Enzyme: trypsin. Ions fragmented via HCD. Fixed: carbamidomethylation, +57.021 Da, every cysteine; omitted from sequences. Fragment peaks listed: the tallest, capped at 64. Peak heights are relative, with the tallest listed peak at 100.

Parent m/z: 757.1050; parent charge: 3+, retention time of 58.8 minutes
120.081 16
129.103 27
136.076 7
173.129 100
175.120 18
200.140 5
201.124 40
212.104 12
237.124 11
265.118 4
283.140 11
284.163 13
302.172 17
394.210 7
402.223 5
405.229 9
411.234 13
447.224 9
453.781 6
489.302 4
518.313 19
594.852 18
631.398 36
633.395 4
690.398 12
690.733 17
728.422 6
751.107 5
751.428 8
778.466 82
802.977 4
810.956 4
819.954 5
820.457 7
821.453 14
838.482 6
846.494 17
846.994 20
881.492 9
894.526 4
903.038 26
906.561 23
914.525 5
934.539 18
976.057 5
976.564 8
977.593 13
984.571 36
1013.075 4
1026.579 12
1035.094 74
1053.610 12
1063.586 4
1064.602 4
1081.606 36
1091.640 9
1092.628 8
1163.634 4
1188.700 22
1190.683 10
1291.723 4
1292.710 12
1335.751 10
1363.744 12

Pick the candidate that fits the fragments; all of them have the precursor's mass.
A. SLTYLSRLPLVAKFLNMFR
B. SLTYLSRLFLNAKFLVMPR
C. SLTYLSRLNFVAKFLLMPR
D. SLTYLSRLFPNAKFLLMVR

Option: D; peptide: SLTYLSRLFPNAKFLLMVR. Totals of matched b and y ions: 13 for A, 17 for B, 13 for C and 27 for D.

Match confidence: 0.99
Ions assigned: 173.13 a2 | 778.47 y6 | 1035.09 y17²⁺ | 201.12 b2 | 631.40 y5 | 984.57 y16²⁺ | 1081.61 b9 | 903.04 y15²⁺ | 906.56 y7 | 1188.70 y10 | 846.99 y14²⁺+i | 518.31 y4 | 594.85 y10²⁺ | 175.12 y1 | 934.54 b8 | 846.49 y14²⁺ | 690.73 y17³⁺+i | 302.17 b3 | 120.08 Imm-F | 821.45 b7 | 284.16 b3-H2O | 977.59 y8 | 411.23 b7²⁺ | 690.40 y17³⁺ | 1026.58 y17-NH3²⁺ | 212.10 PN internal | 1053.61 a9 | 1363.74 b12 | 1292.71 b11 | 237.12 TY-CO internal | 283.14 PNA internal | 1335.75 y11 | 1091.64 y9 | 447.22 b4-H2O | 405.23 y3 | 751.43 p-NH3³⁺ | 976.56 y16-NH3²⁺+i | 136.08 Imm-Y | 820.46 b14²⁺+i | 453.78 y7²⁺ | 200.14 AK internal | 819.95 b14²⁺ | 402.22 b7-H2O²⁺ | 976.06 y16-NH3²⁺ | 751.11 p-H2O³⁺ | 802.98 y13²⁺ | 489.30 y8²⁺ | 894.53 y15-NH3²⁺ | 810.96 b14-H2O²⁺ | 265.12 TY internal | 1063.59 b9-H2O